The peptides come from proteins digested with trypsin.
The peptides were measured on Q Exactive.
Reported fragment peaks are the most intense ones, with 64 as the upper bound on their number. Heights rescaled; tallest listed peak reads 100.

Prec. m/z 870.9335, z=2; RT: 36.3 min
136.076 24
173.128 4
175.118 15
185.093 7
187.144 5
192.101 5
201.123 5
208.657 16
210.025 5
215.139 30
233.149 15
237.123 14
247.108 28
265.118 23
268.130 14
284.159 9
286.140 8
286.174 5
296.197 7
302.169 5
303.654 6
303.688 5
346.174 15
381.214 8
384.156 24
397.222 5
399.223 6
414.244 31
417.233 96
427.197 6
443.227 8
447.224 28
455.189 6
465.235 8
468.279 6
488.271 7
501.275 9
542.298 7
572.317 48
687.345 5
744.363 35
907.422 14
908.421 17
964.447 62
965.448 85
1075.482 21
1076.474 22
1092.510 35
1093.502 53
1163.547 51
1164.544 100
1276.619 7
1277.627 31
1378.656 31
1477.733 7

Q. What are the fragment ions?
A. y1 175.118, y4 414.244, y5 501.275, y6 572.317, y7 687.345, y8 744.363, y9 907.422, y10 964.447, y11 1092.510, y12 1163.547, y13 1276.619, b2 265.118, b4 465.235, y4-NH3 397.222, y11-NH3 1075.482, b2-H2O 247.108, b3-H2O 346.174, b4-H2O 447.224, a2 237.123, internal TV-CO 173.128, internal SP 185.093, internal TL-CO 187.144, internal TV 201.123, internal TL 215.139, internal TVT-H2O 284.159, internal TLA 286.174, internal TVT 302.169, Y immonium 136.076

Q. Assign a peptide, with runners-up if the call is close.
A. YTVTLAQGYGDASPAAR (prob. 0.99)

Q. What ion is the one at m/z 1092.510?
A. At m/z 1092.510: y11, corresponding to the last 11 residues (QGYGDASPAAR), charge 1+.

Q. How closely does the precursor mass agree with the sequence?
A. The calculated m/z comes out at 870.9312, for an error of +2.6 ppm.